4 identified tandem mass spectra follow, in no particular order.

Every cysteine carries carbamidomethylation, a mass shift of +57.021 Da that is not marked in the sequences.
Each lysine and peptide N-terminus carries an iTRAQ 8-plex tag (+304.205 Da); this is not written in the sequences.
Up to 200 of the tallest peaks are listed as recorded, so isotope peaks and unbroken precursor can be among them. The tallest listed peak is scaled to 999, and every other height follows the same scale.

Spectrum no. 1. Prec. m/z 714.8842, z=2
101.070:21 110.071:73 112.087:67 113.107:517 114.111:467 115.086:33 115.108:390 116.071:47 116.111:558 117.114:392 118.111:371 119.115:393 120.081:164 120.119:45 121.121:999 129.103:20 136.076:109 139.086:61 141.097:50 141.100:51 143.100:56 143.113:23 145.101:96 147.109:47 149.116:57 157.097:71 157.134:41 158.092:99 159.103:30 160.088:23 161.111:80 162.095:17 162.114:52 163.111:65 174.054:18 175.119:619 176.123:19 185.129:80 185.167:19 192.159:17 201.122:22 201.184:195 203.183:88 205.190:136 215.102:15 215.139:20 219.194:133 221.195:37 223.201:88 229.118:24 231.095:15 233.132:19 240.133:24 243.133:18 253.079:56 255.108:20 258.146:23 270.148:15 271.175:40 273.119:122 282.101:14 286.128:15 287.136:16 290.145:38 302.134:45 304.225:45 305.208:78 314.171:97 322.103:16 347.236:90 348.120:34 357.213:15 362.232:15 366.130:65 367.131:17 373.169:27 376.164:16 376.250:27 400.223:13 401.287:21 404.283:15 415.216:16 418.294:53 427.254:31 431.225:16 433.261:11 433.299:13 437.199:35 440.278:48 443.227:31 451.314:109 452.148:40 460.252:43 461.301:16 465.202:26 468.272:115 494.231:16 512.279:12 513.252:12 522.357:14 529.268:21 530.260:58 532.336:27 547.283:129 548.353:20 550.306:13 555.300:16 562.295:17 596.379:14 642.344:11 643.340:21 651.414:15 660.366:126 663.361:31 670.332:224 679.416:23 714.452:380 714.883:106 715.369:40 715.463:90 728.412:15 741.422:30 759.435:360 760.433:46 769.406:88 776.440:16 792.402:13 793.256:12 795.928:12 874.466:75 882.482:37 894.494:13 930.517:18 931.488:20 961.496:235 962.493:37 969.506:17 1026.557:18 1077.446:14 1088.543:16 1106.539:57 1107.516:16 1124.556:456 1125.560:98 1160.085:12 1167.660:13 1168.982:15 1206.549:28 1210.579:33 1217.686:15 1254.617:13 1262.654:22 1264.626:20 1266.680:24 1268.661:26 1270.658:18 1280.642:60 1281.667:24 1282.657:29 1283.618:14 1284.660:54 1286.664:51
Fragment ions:
175.119: y_1
290.145: y_2
460.252: y_4
547.283: y_5
660.366: y_6
759.435: y_7
874.466: y_8
961.496: y_9
468.272: b_1
555.300: b_2
670.332: b_3
769.406: b_4
882.482: b_5
969.506: b_6
1026.557: b_7
158.092: y_1-NH3
273.119: y_2-NH3
443.227: y_4-NH3
529.268: y_5-H2O
530.260: y_5-NH3
643.340: y_6-NH3
741.422: y_7-H2O
440.278: a_1
642.344: a_3
714.883: precursor 2+
201.122: int LS
215.102: int DV
229.118: int LD
240.133: int LSG-H2O
258.146: int LSG
302.134: int SDV
357.213: int VLSG
373.169: int SGLD
415.216: int SDVL
112.087: immonium R-NH3
136.076: immonium Y
113.107: reporter
114.111: reporter
115.108: reporter
116.111: reporter
117.114: reporter
118.111: reporter
119.115: reporter
120.119: reporter
121.121: reporter
176.123: y_1 13C
760.433: y_7 13C
962.493: y_9 13C
Peptide call: YSDVLSGLDR (99%)
Intensity explained: 59%
Bonds covered: 9 of 9
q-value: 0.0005
Taxon: Phaeodactylum tricornutum
Measured neutral mass: 1427.754 Da

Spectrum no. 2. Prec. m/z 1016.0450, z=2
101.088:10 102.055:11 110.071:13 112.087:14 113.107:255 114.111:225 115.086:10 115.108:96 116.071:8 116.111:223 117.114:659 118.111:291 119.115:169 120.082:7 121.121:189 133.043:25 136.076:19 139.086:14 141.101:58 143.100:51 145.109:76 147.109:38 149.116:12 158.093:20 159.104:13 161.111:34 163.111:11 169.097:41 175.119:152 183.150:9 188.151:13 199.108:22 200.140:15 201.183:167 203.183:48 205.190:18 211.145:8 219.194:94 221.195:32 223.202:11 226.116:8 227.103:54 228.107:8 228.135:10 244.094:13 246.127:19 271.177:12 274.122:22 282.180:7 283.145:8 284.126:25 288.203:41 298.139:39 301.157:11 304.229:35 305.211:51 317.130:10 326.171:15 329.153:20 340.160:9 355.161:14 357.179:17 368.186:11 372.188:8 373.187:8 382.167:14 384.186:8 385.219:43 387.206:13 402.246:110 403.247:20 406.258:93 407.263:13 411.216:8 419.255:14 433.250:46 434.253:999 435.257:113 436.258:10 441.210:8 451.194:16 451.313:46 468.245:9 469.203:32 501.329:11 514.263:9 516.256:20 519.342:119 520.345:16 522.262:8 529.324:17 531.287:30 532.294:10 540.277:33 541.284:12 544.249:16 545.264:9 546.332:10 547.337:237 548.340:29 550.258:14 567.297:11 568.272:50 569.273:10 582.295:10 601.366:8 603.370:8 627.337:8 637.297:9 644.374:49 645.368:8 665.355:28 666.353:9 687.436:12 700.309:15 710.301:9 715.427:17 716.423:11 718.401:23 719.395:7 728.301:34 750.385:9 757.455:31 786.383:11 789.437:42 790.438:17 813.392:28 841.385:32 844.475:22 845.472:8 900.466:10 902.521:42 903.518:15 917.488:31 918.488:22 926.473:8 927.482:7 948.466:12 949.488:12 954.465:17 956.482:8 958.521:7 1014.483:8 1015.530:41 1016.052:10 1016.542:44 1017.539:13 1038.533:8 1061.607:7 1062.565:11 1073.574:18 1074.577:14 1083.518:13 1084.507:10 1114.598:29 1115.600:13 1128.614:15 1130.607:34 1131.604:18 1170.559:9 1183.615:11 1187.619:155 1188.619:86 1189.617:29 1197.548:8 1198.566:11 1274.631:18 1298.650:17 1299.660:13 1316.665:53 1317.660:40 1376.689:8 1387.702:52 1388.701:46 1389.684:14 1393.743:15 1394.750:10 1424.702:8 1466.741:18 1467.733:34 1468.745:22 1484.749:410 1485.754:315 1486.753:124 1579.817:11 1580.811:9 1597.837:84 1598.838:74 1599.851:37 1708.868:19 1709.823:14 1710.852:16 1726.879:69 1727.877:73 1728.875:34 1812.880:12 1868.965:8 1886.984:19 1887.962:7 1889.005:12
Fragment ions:
175.119: y_1
288.203: y_2
402.246: y_3
531.287: y_4
644.374: y_5
757.455: y_6
917.488: y_7
1073.574: y_9
1130.607: y_10
1187.619: y_11
1316.665: y_12
1484.749: y_14
1597.837: y_15
434.253: b_1
547.337: b_2
715.427: b_4
844.475: b_5
958.521: b_7
1114.598: b_9
1274.631: b_10
1387.702: b_11
158.093: y_1-NH3
271.177: y_2-NH3
385.219: y_3-NH3
514.263: y_4-NH3
627.337: y_5-NH3
900.466: y_7-NH3
1298.650: y_12-H2O
1466.741: y_14-H2O
1467.733: y_14-NH3
1579.817: y_15-H2O
529.324: b_2-H2O
1726.879: b_14-NH3
406.258: a_1
519.342: a_2
687.436: a_4
141.101: int PA-CO
169.097: int PA
183.150: int LP-CO
200.140: int NL-CO
211.145: int LP
228.135: int NL
244.094: int EN
246.127: int CL-CO
274.122: int CL
282.180: int LPA
298.139: int PAE
317.130: int GVC
355.161: int PAEG
357.179: int LEN
373.187: int VCL
387.206: int CLL
469.203: int PAEGGG
102.055: immonium E
112.087: immonium R-NH3
133.043: immonium C(cam)
305.211: tag ion
113.107: reporter
114.111: reporter
115.108: reporter
116.111: reporter
117.114: reporter
118.111: reporter
119.115: reporter
121.121: reporter
403.247: y_3 13C
407.263: a_1 13C
435.257: b_1 13C
436.258: b_1 13C2
520.345: a_2 13C
532.294: y_4 13C
548.340: b_2 13C
845.472: b_5 13C
918.488: y_7 13C
1074.577: y_9 13C
1115.600: b_9 13C
1131.604: y_10 13C
1188.619: y_11 13C
1189.617: y_11 13C2
1299.660: y_12-H2O 13C
1317.660: y_12 13C
1388.701: b_11 13C
1468.745: y_14-NH3 13C
1485.754: y_14 13C
1486.753: y_14 13C2
1580.811: y_15-H2O 13C
1598.838: y_15 13C
1599.851: y_15 13C2
1727.877: b_14-NH3 13C
1728.875: b_14-NH3 13C2
Peptide call: ELPAEGGGVCLLENLR (99%)
Intensity explained: 76%
Bonds covered: 13 of 15
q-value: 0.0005
Taxon: Phaeodactylum tricornutum
Measured neutral mass: 2030.075 Da

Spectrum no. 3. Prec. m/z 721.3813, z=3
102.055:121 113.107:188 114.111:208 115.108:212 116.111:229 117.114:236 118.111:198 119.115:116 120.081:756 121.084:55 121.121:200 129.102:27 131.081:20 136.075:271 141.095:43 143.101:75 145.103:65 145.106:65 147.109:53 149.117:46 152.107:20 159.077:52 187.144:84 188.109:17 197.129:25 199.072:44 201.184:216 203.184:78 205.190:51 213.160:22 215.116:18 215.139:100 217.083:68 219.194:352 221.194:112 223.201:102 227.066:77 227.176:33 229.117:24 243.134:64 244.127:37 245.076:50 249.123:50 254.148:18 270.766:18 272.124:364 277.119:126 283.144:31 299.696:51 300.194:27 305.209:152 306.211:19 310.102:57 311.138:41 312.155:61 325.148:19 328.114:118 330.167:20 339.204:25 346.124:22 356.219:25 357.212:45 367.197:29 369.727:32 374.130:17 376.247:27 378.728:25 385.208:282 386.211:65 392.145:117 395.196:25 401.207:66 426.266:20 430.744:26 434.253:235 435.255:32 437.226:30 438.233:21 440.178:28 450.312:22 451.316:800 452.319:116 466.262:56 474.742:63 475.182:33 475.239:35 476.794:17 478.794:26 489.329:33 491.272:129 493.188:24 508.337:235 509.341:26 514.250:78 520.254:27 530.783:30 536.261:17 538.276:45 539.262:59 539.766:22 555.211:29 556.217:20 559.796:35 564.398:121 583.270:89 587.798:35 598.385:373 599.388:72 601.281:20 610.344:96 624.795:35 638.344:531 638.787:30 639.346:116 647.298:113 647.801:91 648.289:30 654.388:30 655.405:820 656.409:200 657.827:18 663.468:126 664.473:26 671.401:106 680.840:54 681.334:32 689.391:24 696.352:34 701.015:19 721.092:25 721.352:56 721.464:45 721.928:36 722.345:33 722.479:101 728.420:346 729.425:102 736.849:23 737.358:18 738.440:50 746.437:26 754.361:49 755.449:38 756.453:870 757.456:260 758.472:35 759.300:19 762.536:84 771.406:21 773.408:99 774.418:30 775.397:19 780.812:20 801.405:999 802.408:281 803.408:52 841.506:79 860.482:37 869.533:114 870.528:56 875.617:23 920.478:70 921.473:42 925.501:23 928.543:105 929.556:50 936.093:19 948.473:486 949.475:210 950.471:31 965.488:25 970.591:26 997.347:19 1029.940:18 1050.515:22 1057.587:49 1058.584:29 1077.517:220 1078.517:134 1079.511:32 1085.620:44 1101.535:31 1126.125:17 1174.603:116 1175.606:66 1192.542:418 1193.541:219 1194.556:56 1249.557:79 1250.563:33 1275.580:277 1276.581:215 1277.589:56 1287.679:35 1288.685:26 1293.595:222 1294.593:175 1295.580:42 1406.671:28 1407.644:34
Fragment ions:
451.316: y_1
598.385: y_2
299.696: y_2 2+
655.405: y_3
756.453: y_4
378.728: y_4 2+
869.533: y_5
970.591: y_6
1085.620: y_7
434.253: b_1
491.272: b_2
638.344: b_3
801.405: b_4
948.473: b_5
1077.517: b_6
1192.542: b_7
1293.595: b_8
1406.671: b_9
738.440: y_4-H2O
369.727: y_4-H2O 2+
426.266: y_5-H2O 2+
476.794: y_6-H2O 2+
1275.580: b_8-H2O
610.344: a_3
773.408: a_4
920.478: a_5
131.081: int TG-CO
159.077: int TG
187.144: int TL-CO
197.129: int TL-H2O
199.072: int DT-H2O
215.139: int TL
217.083: int DT
227.066: int ED-H2O
245.076: int ED
249.123: int FE-CO
277.119: int FE
283.144: int FY-CO
311.138: int FY
312.155: int DTL-H2O
328.114: int EDT-H2O
330.167: int DTL
346.124: int EDT
374.130: int FED-H2O
392.145: int FED
440.178: int YFE
493.188: int FEDT
102.055: immonium E
136.075: immonium Y
305.209: tag ion
113.107: reporter
114.111: reporter
115.108: reporter
116.111: reporter
117.114: reporter
118.111: reporter
119.115: reporter
121.121: reporter
306.211: tag ion 13C
435.255: b_1 13C
452.319: y_1 13C
599.388: y_2 13C
639.346: b_3 13C
656.409: y_3 13C
757.456: y_4 13C
774.418: a_4 13C
802.408: b_4 13C
803.408: b_4 13C2
921.473: a_5 13C
949.475: b_5 13C
950.471: b_5 13C2
1078.517: b_6 13C
1079.511: b_6 13C2
1193.541: b_7 13C
1276.581: b_8-H2O 13C
1277.589: b_8-H2O 13C2
1294.593: b_8 13C
Peptide call: EGFYFEDTLTGFK (99%)
Intensity explained: 62%
Bonds covered: 12 of 12
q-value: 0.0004
Taxon: Phaeodactylum tricornutum
Measured neutral mass: 2161.122 Da

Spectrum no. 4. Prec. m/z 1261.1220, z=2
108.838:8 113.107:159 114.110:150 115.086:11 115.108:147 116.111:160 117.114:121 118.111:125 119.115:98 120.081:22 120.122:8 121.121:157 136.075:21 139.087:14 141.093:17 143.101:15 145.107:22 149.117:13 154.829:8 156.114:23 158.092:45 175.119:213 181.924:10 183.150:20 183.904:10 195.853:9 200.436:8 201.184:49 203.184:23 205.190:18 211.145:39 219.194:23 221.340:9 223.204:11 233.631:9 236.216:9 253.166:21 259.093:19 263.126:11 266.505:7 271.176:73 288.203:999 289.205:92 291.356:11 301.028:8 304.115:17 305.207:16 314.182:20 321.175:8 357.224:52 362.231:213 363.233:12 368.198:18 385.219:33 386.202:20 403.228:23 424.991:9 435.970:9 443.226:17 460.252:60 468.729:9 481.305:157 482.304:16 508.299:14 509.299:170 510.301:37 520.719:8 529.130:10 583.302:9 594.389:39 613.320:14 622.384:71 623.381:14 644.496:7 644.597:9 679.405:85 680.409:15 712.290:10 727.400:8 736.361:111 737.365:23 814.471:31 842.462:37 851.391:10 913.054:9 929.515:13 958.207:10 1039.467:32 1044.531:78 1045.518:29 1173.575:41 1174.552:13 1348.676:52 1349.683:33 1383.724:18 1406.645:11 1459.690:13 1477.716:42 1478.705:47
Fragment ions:
175.119: y_1
288.203: y_2
403.228: y_3
460.252: y_4
736.361: y_6
851.391: y_7
1039.467: y_9
1348.676: y_12
1477.716: y_13
362.231: b_1
509.299: b_2
622.384: b_3
679.405: b_4
842.462: b_5
929.515: b_6
1044.531: b_7
1173.575: b_8
1383.724: b_10
158.092: y_1-NH3
271.176: y_2-NH3
385.219: y_3-H2O
386.202: y_3-NH3
443.226: y_4-NH3
1459.690: y_13-H2O
481.305: a_2
594.389: a_3
814.471: a_5
183.150: int PL-CO
211.145: int PL
304.115: int STD
613.320: int PLVSTD
136.075: immonium Y
113.107: reporter
114.110: reporter
115.108: reporter
116.111: reporter
117.114: reporter
118.111: reporter
119.115: reporter
120.122: reporter
121.121: reporter
289.205: y_2 13C
363.233: b_1 13C
482.304: a_2 13C
510.301: b_2 13C
680.409: b_4 13C
737.365: y_6 13C
1349.683: y_12 13C
Peptide call: GFLGYSDEPLVSTDFEGDLR (99%)
Intensity explained: 84%
Bonds covered: 16 of 19
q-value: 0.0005
Taxon: Phaeodactylum tricornutum
Measured neutral mass: 2520.229 Da

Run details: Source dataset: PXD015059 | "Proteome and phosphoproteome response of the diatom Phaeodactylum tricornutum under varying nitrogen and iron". Taxon: Phaeodactylum tricornutum. Digest: trypsin. These spectra were measured on LTQ Orbitrap Velos.